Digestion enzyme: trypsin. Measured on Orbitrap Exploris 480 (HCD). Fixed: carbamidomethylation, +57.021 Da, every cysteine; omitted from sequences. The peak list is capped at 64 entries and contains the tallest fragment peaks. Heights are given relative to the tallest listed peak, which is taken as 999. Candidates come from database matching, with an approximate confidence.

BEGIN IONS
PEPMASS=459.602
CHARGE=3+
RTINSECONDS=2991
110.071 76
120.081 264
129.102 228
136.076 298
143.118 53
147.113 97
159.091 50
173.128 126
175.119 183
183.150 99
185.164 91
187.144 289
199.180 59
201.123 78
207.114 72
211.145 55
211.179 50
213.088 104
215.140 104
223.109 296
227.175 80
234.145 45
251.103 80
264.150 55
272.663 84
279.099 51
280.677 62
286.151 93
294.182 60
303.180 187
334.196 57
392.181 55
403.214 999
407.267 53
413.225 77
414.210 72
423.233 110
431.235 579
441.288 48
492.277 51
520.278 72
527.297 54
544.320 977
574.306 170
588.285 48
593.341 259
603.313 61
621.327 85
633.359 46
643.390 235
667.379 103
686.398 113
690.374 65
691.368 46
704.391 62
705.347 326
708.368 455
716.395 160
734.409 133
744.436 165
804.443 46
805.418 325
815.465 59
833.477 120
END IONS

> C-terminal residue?
Arginine, i.e. R.

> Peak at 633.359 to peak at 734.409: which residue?
Gap of 101.050 observed, consistent with residue mass 101.048 for threonine (T).

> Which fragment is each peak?
175.119 -> y1 +R, 303.180 -> y2 +Q, 431.235 -> y3 +Q, 544.320 -> y4 +L, 272.663 -> y4^2, 643.390 -> y5 +V, 744.436 -> y6 +T, 520.278 -> b4, 633.359 -> b5 +L, 734.409 -> b6 +T, 833.477 -> b7 +V, 286.151 -> y2-NH3, 413.225 -> y3-H2O, 414.210 -> y3-NH3, 527.297 -> y4-NH3, 264.150 -> y4-NH3^2, 716.395 -> b6-H2O, 815.465 -> b7-H2O, 392.181 -> internal DYL, 136.076 -> imm. Y

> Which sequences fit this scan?
LKDYLTVLQQR
Estimated confidence: 99%
Could also be: n/a

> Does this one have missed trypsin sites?
1 skipped, after K2.